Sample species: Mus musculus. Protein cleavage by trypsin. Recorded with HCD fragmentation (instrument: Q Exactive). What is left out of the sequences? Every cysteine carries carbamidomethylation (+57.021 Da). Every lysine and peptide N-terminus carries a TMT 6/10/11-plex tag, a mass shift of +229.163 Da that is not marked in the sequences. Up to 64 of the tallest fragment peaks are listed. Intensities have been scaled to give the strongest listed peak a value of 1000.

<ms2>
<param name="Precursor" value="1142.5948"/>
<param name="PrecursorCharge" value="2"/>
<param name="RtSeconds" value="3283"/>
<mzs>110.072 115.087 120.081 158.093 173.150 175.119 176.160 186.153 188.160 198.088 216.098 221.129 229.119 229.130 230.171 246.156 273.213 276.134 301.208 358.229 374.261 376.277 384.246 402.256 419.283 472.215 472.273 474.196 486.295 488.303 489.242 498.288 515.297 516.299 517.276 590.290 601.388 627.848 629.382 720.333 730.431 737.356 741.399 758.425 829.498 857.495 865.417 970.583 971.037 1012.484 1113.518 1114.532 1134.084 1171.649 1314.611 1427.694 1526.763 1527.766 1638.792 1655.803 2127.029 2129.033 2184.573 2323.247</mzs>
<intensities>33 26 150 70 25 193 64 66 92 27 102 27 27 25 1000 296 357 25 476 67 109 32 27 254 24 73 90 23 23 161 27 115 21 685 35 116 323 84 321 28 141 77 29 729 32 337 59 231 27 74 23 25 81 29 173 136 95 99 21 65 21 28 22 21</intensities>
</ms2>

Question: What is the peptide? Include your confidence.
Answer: ATNIEVLSNTFQFTNEAR
Certainty: 0.99

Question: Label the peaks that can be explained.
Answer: imm. F at 120.081 | y1-NH3 at 158.093 | y1 at 175.119 | TN-H2O internal at 198.088 | TN internal at 216.098 | EV internal at 229.119 | y2-NH3 at 229.130 | whole tag at 230.171 | y2 at 246.156 | a1 at 273.213 | FQ internal at 276.134 | b1 at 301.208 | a2 at 374.261 | b2-H2O at 384.246 | b2 at 402.256 | y4-NH3 at 472.215 | a3 at 488.303 | y4 at 489.242 | b3-H2O at 498.288 | b3 at 516.299 | y5 at 590.290 | a4 at 601.388 | b4 at 629.382 | y6-NH3 at 720.333 | a5 at 730.431 | y6 at 737.356 | b5-NH3 at 741.399 | b5 at 758.425 | a6 at 829.498 | b6 at 857.495 | y7 at 865.417 | b7 at 970.583 | y8 at 1012.484 | p-NH3++ at 1134.084 | b9 at 1171.649 | y11 at 1314.611 | y12 at 1427.694 | y13 at 1526.763 | y13 isotope at 1527.766 | y14-NH3 at 1638.792 | y14 at 1655.803

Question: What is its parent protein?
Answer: Cold shock domain-containing protein E1 (Csde1, Q91W50), residues 331 to 348.